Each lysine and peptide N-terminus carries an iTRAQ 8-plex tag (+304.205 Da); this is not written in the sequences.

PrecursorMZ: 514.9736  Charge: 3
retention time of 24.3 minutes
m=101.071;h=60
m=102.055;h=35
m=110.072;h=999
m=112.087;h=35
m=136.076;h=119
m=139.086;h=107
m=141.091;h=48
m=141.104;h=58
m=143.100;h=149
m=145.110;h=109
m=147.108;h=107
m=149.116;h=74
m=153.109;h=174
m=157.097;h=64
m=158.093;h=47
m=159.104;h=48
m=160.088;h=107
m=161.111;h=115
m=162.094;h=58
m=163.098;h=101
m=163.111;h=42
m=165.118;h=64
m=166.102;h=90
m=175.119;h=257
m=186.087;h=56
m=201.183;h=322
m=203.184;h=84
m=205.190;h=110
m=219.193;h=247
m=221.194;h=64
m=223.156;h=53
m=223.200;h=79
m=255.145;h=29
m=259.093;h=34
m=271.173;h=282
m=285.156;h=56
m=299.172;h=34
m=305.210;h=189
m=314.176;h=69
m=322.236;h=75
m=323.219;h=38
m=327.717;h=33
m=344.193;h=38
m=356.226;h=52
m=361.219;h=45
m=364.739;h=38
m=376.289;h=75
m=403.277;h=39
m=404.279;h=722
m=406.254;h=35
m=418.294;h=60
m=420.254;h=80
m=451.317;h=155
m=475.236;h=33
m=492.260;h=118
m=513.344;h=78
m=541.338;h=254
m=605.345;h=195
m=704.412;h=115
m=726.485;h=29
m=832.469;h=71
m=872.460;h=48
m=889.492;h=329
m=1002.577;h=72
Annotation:
imm. Q 101.071
imm. H 110.072
imm. R-NH3 112.087
y_1-NH3 158.093
y_1 175.119
int(GQ) 186.087
b_2²⁺ 271.173
int(GQV) 285.156
int(IGQ) 299.172
whole tag 305.210
b_3²⁺ 327.717
y_3-NH3 344.193
b_4²⁺ 356.226
y_3 361.219
a_1 376.289
b_1 404.279
b_5²⁺ 420.254
y_4-NH3 475.236
y_4 492.260
a_2 513.344
b_2 541.338
y_5 605.345
y_6 704.412
y_7 832.469
y_8-NH3 872.460
y_8 889.492
y_9 1002.577
Leading candidate: VHIGQVIMSVR - almost certain, 99%
Mods: only the fixed ones
Formula: C61[13C]7H119N20[15N]O17S
Bonds covered: 9 of 10
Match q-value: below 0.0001
Stretches of unproven order: S9-V10

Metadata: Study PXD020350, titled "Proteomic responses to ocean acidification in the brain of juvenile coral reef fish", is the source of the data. The sample derives from Acanthochromis polyacanthus. Experimental condition: material: whole brain; time: juvenile, 5 weeks old; extract: protein, tryptic peptides, SCX fractionated; mixed channels: control and elevated CO2 (short-term, long-term, inter-generational) for sensitive and tolerant parental phenotypes. Proteins were subjected to digestion with trypsin. Data acquired on Q Exactive HF.